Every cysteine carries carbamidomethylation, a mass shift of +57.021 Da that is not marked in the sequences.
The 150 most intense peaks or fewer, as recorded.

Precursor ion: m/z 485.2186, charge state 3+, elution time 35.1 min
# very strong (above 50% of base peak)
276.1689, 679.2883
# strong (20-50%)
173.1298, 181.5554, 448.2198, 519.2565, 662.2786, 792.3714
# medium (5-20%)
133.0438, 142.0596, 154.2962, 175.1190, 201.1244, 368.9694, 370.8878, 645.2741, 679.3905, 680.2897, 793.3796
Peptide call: TVTDNMLCAGDTR
How sure: very strong
Molecular formula: C56H96N18O23S2
Theoretical neutral mass: 1452.6337 Da
Backbone bonds with an ion: 7 of 12
Protein's organism: Homo sapiens
Order taken from the database: T1-V2, T3-M6, G10-D11
Fragment ions: 679.29 (y6) | 276.17 (y2) | 519.26 (y5) | 173.13 (a2) | 448.22 (y4) | 792.37 (y7) | 662.28 (b6) | 680.29 (y6 13C) | 133.04 (imm. C(cam)) | 175.12 (y1) | 201.12 (b2) | 793.38 (y7 13C)

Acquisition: Derived from Homo sapiens. Sample details: strain: HAP1; material: cells; genotype: ADO knockout, transfected with JUNB-FLAG plasmid; health: chronic myelogenous leukemia derived cell line; treatment: non-targeting control siRNA; dose: 25 nM siRNA; medium: IMDM; extract: JUNB-FLAG immunoprecipitation (Flag-Trap), Arg-C digest. Spectra were acquired by HCD fragmentation; the instrument was Orbitrap Eclipse.